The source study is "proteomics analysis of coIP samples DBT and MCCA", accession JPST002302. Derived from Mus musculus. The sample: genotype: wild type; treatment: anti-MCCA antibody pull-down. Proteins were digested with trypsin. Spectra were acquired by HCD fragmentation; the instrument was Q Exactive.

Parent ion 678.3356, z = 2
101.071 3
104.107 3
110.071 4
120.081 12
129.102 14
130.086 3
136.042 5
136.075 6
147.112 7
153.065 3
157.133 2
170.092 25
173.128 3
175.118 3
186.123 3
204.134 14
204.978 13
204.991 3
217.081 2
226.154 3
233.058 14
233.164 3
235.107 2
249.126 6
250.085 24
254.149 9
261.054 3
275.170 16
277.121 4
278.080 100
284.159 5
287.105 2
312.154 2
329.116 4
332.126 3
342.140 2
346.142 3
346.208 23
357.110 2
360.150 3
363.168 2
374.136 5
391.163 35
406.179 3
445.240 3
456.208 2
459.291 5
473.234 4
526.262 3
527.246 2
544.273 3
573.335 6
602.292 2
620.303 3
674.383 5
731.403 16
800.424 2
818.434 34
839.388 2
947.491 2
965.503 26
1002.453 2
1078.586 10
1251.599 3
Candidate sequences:
- NM[Dioxidation]LFSGTNIAAGK	high, 90%
Modifications: dioxidation on M2; Elemental formula: C57H94N16O20S; Calculated mass: 1354.6551 Da; Precursor error: +1.1 ppm; Explained intensity: 70%; Backbone bonds with an ion: 11 of 12; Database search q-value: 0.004; Residues the ladder does not order: N1-M2
Peaks accounted for:
mz,ion
147.11,y1
204.13,y2
275.17,y3
346.21,y4
459.29,y5
573.34,y6
674.38,y7
731.40,y8
818.43,y9
965.50,y10
1078.59,y11
278.08,b2
391.16,b3
129.10,y1-H2O
130.09,y1-NH3
186.12,y2-H2O
800.42,y9-H2O
947.49,y10-H2O
261.05,b2-NH3
374.14,b3-NH3
250.09,a2
363.17,a3
235.11,int. FS
249.13,int. M[Dioxidation]L-CO
277.12,int. M[Dioxidation]L
360.15,int. SGTN
120.08,imm(F)